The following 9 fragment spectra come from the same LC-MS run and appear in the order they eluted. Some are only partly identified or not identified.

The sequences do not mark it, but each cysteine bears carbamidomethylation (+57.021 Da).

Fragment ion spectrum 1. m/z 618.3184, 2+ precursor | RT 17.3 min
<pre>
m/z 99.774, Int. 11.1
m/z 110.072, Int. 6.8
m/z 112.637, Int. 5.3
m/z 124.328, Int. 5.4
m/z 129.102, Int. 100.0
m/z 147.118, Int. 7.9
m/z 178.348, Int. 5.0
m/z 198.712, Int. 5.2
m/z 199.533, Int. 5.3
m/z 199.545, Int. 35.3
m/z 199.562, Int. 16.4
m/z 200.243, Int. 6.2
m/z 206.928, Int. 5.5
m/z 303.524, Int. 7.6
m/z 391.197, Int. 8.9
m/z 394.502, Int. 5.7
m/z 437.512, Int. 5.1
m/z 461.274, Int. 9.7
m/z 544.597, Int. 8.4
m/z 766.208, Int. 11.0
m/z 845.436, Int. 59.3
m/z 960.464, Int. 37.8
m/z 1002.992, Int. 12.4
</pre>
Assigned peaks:
y1-H2O 129.102
y8 845.436
b9 960.464
y4 461.274
b3 391.197
Proposed sequence: FKDPTADGKEK
P(correct): 0.90
Modified residues: none
Matched intensity: 57%
Backbone bonds with an ion: 3 of 10
Protein: H(+)-transporting two-sector ATPase (A0A3Q0KP48)
Location: 588-598

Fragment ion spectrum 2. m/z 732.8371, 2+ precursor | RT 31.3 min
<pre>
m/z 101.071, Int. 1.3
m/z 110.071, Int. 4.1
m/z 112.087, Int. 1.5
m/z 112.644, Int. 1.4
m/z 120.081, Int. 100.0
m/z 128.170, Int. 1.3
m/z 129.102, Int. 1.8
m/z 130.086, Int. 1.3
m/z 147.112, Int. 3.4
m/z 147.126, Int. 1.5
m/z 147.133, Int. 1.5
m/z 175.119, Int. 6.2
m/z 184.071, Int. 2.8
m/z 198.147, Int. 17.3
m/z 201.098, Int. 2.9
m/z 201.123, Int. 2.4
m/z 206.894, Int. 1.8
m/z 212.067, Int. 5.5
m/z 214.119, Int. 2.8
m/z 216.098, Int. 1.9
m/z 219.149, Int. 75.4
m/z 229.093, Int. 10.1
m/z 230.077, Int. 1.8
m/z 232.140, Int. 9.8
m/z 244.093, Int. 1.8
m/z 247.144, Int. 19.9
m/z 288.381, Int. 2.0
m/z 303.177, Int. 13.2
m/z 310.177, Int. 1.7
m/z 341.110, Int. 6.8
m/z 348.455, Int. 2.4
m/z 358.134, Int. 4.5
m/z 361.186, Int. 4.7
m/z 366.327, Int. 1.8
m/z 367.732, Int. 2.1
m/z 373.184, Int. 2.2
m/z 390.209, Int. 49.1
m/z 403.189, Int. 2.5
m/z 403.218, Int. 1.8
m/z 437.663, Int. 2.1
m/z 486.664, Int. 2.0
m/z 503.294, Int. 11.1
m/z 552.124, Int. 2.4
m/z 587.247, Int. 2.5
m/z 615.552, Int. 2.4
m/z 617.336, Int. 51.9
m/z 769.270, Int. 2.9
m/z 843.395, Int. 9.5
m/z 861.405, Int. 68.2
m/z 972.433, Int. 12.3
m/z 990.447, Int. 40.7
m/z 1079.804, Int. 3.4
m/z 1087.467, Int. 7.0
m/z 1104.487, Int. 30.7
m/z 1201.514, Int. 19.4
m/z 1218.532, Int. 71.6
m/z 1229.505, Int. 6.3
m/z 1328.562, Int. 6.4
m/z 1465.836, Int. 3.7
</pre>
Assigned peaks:
imm. F 120.081
a2 219.149
y11 1218.532
y8 861.405
y6 617.336
y4 390.209
y9 990.447
y10 1104.487
b2 247.144
y11-NH3 1201.514
y3 303.177
y9-H2O 972.433
y5 503.294
internal NN 229.093
y2 232.140
y8-H2O 843.395
y10-NH3 1087.467
y1 175.119
b3 361.186
internal NNE 358.134
internal NN-CO 201.098
internal VN 214.119
b5-NH3 587.247
internal IS 201.123
y4-NH3 373.184
internal SAG 216.098
internal DN 230.077
internal NE 244.093
imm. R-NH3 112.087
Proposed sequence: FVNNEEDNISAGR
P(correct): 0.99
Modified residues: none
Matched intensity: 87%
Backbone bonds with an ion: 10 of 12
Protein: Vigilin (A0A5K4FAU6)
Location: 55-67

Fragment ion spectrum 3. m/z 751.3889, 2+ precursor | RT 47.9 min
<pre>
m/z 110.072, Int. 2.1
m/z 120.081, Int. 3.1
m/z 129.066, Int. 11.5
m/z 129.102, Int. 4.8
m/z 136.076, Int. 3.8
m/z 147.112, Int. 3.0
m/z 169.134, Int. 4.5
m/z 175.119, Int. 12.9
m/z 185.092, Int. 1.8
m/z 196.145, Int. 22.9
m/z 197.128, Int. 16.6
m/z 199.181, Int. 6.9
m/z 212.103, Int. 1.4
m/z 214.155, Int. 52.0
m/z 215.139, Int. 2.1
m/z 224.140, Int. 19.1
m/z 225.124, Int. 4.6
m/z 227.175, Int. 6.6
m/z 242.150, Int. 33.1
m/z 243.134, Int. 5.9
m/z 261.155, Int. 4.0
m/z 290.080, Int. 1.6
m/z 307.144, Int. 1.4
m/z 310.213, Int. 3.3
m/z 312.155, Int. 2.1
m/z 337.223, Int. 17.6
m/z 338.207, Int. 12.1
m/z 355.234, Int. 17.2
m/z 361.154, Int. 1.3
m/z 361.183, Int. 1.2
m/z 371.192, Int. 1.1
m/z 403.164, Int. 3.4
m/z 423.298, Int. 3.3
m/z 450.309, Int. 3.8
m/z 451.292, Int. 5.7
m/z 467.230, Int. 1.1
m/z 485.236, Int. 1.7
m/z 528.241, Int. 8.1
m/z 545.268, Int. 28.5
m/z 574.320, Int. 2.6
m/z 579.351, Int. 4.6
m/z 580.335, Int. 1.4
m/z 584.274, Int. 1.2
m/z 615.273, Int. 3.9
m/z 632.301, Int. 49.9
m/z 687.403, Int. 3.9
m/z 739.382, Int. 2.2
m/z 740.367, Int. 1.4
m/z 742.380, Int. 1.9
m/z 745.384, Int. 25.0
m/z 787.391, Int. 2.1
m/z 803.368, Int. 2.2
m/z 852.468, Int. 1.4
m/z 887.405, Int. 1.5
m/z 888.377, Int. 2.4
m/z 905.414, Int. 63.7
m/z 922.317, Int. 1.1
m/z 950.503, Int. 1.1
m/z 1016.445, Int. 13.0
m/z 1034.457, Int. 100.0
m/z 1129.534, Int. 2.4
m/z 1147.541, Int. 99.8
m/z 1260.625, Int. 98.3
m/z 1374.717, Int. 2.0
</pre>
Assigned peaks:
y9 1034.457
y10 1147.541
y11 1260.625
y8 905.414
a2 214.155
y6 632.301
b2 242.150
y5 545.268
y7 745.384
b2-H2O 224.140
b3-H2O 337.223
b3 355.234
y9-H2O 1016.445
y1 175.119
b3-NH3 338.207
y5-NH3 528.241
internal II-CO 199.181
internal II 227.175
internal IE 243.134
b4-NH3 451.292
b2-NH3 225.124
b5-H2O 579.351
y6-NH3 615.273
b4-H2O 450.309
internal IEC 403.164
y10-H2O 1129.534
b6-H2O 739.382
internal IE-CO 215.139
precursor-H2O²⁺ 742.380
internal SP 185.092
internal EC 290.080
y8-H2O 887.405
b5-NH3 580.335
b6-NH3 740.367
b7-H2O 852.468
internal CIS 361.154
y3 361.183
Proposed sequence: QIIIECISPSGER
P(correct): 0.99
Modified residues: only the fixed ones
Matched intensity: 87%
Backbone bonds with an ion: 9 of 12

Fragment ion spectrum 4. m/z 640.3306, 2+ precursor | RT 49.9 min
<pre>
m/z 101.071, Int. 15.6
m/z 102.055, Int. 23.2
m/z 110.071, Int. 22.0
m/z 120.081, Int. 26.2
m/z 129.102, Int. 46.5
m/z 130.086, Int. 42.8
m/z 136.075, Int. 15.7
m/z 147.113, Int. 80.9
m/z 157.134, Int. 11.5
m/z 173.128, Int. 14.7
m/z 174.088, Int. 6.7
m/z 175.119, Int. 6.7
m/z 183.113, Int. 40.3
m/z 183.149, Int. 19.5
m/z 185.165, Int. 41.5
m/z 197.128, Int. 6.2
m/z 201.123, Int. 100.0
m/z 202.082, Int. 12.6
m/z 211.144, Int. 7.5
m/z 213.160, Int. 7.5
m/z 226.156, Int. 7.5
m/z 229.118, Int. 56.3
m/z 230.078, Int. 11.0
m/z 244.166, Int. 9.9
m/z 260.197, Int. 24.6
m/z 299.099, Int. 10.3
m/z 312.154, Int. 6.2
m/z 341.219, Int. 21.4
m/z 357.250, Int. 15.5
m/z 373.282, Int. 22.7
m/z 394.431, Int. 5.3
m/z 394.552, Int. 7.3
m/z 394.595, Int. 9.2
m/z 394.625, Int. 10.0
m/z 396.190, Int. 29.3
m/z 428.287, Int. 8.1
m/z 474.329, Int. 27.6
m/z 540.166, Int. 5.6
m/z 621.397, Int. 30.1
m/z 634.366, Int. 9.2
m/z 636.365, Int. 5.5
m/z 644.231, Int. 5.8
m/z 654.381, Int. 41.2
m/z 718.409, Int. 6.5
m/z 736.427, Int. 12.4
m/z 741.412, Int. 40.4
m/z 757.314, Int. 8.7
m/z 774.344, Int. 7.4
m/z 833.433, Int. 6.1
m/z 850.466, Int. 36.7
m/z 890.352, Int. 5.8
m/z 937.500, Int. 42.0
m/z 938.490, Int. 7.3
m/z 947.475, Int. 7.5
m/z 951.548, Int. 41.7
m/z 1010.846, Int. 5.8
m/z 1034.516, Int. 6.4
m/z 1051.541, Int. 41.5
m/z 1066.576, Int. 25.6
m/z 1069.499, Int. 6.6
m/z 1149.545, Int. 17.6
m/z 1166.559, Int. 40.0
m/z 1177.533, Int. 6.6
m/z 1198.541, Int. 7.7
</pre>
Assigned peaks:
a2 201.123
y1 147.113
b2 229.118
y1-H2O 129.102
y1-NH3 130.086
y8 937.500
y9 1051.541
y10 1166.559
y7 850.466
y5 621.397
y4 474.329
imm. F 120.081
y2 260.197
y3 373.282
y10-NH3 1149.545
internal NS 202.082
y6 736.427
internal DN 230.078
internal NS-CO 174.088
y6-H2O 718.409
y9-NH3 1034.516
y7-NH3 833.433
b8-NH3 890.352
Proposed sequence: LDNSNDFTLIK
P(correct): 0.99
Modified residues: none
Matched intensity: 54%
Backbone bonds with an ion: 10 of 10
Likely also present: IVDPLSPEAPIK [z=2] - b2 213.160, y3 357.250, y4 428.287, y6 654.381, y7 741.412, y9 951.548, y10 1066.576

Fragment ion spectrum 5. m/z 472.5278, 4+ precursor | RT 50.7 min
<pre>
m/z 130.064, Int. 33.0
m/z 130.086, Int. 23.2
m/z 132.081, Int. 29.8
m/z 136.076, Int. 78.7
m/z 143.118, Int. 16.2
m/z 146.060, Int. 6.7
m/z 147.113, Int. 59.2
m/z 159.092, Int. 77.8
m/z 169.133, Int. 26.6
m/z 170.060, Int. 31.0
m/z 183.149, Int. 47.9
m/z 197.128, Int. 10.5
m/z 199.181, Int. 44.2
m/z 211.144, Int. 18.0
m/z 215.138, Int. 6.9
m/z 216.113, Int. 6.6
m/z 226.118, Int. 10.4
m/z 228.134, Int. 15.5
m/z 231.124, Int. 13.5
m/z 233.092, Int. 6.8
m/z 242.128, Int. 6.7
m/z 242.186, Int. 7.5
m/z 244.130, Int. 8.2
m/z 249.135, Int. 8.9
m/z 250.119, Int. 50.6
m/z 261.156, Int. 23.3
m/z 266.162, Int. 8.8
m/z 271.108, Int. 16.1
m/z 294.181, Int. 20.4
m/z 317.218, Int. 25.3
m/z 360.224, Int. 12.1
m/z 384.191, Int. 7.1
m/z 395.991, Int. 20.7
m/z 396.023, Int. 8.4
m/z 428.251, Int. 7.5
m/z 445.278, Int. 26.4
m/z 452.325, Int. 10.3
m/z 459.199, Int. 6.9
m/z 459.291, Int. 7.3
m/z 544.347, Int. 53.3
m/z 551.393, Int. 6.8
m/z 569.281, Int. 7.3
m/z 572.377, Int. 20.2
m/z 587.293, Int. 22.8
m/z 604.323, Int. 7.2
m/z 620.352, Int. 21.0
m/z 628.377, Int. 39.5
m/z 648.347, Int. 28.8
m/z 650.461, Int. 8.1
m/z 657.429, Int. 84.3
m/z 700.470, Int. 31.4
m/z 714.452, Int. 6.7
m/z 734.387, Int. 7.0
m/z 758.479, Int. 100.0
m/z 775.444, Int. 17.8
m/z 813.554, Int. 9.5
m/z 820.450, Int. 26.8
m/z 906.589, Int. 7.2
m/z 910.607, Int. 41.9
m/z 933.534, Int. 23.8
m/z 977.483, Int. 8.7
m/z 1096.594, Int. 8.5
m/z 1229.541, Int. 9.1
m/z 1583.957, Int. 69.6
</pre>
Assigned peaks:
imm. Y 136.076
y1 147.113
y8 910.607
y6 700.470
y2 261.156
y1-NH3 130.086
b5 587.293
y5 572.377
y3 360.224
internal PIKL 452.325
y7 813.554
b2-NH3 249.135
b2 266.162
b8 977.483
y2-NH3 244.130
internal PIKLVV 650.461
y4 459.291
b5-H2O 569.281
internal HSSF 459.199
internal PIKLV 551.393
Proposed sequence: KHSSFINYPIKLVVNK
P(correct): 0.99
Modified residues: none
Matched intensity: 27%
Backbone bonds with an ion: 10 of 15
Protein: Putative heat shock protein (A0A3Q0KHG3)
Location: 203-218

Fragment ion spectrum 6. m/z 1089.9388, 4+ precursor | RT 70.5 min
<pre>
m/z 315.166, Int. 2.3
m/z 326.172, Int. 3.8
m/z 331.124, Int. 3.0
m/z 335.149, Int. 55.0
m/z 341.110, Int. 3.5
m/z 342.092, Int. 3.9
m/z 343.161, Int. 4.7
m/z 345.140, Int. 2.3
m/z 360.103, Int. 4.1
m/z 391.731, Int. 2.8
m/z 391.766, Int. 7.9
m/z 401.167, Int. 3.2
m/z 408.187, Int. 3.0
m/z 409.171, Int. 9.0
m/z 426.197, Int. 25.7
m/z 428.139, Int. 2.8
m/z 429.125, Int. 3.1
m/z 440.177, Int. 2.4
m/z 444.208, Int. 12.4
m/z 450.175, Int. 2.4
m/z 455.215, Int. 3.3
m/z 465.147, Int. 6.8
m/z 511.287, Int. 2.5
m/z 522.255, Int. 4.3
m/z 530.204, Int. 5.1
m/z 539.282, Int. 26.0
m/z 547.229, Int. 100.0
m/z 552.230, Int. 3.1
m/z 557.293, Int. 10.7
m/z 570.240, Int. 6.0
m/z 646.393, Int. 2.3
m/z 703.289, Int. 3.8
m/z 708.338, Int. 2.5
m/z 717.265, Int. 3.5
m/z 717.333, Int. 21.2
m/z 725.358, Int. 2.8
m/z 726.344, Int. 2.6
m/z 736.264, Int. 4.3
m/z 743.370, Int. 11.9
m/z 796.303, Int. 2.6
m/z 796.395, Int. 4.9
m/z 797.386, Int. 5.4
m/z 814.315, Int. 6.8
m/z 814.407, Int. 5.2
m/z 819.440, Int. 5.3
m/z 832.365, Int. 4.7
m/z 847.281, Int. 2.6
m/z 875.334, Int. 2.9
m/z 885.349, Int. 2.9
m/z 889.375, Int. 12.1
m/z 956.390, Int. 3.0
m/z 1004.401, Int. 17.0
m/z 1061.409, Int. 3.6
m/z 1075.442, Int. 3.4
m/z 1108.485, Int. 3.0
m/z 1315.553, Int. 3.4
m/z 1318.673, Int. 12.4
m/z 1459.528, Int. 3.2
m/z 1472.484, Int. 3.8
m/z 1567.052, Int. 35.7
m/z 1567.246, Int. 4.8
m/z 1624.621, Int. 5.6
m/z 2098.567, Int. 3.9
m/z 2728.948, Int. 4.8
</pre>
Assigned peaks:
y4 547.229
y2 335.149
y6 717.333
y8 889.375
internal PDIED 570.240
y4-NH3 530.204
y7 832.365
internal DED 360.103
internal DED-H2O 342.092
internal IPD 326.172
internal PDIE 455.215
internal QDS 331.124
y3 450.175
b3 345.140
Proposed sequence: TQDSDWDGLLNHVDEDDDNDGIPDIEDEDANGDGIPDCR
P(correct): 0.60
Likely also present: DNLTLWASDQTAEGDVENDS [z=2] - b3 343.161, b4 444.208, b5 557.293, b6 743.370, b7 814.407

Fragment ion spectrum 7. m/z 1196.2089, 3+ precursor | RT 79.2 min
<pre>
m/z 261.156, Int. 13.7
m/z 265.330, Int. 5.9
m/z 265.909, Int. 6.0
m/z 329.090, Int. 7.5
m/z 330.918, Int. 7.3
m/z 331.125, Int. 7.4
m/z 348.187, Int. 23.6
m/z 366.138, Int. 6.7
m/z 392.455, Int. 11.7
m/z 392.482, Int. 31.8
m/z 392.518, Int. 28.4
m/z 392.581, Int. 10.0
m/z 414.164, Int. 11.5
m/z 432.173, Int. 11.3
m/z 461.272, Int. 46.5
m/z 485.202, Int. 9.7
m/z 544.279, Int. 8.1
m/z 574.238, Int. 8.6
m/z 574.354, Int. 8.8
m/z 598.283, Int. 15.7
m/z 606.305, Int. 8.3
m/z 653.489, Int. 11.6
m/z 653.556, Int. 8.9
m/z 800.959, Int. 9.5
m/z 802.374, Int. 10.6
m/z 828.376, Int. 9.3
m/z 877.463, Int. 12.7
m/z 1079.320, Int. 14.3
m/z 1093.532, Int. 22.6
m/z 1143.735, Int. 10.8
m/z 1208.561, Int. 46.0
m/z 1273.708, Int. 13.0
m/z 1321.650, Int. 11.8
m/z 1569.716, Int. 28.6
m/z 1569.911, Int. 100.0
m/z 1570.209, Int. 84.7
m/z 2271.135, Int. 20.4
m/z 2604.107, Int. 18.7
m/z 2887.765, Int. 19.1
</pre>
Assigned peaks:
y28-NH3²⁺+i 1570.209
y4 461.272
y11 1208.561
y28-NH3²⁺ 1569.716
y3 348.187
y10 1093.532
b6-H2O 598.283
y2 261.156
y8 877.463
y12 1321.650
b4-H2O 414.164
b4 432.173
b7 802.374
y5 574.354
b3 331.125
Proposed sequence: SDQTLAWAMSNLCIDNTTNEIDTDSSEILSNK
P(correct): 0.90
Modified residues: only the fixed ones
Matched intensity: 48%
Backbone bonds with an ion: 11 of 31
Protein: Protein phosphatase 1 binding protein, putative (A0A3Q0KQ98)
Location: 361-392

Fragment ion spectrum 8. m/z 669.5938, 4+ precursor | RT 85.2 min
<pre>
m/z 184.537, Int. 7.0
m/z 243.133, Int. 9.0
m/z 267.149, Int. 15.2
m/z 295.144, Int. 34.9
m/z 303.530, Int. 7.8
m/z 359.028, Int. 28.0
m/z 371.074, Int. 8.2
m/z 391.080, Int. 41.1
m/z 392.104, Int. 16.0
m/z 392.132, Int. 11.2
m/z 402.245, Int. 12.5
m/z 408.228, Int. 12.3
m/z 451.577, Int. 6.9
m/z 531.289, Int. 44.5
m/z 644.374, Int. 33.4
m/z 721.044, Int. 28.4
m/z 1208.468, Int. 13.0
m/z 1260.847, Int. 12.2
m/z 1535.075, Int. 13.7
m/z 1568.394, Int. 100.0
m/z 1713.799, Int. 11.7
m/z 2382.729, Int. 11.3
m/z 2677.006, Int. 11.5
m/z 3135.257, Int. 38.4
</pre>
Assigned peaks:
y4 531.289
b2 295.144
y5 644.374
a2 267.149
y3 402.245
b3 408.228
Proposed sequence: FFLIEDMANLTHLNDASVLENLR
P(correct): 0.60

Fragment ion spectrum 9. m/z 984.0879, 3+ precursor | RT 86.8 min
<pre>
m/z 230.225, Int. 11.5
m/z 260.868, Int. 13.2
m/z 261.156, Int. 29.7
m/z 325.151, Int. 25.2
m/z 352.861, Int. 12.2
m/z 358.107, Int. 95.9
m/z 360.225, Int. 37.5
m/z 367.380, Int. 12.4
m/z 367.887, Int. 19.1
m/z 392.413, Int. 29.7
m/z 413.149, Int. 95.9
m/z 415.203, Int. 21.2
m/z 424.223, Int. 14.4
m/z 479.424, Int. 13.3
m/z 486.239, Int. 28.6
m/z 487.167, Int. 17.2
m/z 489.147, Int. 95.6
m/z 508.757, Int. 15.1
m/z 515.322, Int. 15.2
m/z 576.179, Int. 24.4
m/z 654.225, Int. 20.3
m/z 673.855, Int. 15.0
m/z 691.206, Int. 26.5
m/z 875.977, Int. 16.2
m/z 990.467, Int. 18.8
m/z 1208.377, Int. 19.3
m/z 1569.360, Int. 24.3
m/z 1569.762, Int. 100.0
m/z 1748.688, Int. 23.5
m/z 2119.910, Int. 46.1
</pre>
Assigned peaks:
b3 358.107
b4 489.147
y3 360.225
y2 261.156
b6 691.206
b5 576.179
y9 990.467
Proposed sequence: (pyro)-QDMMSDVIDDAIGDQDDIEDSEAVVNK
P(correct): 0.90
Modified residues: cyclisation to pyroglutamate on the N-terminus
Matched intensity: 35%
Backbone bonds with an ion: 7 of 26
Protein: Snf7-like protein (Bc-2) (Putative breast adenocarcinoma marker) (A0A5K4FDX5)
Location: 140-166

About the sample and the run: The sample analysed here came from Schistosoma mansoni. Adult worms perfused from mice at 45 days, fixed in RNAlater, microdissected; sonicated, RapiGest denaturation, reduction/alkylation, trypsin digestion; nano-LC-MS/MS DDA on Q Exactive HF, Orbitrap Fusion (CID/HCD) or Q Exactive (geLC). Sample details: material: esophageal fragment; time: adult, 45 days after mouse infection. Peptides were produced with trypsin as the protease.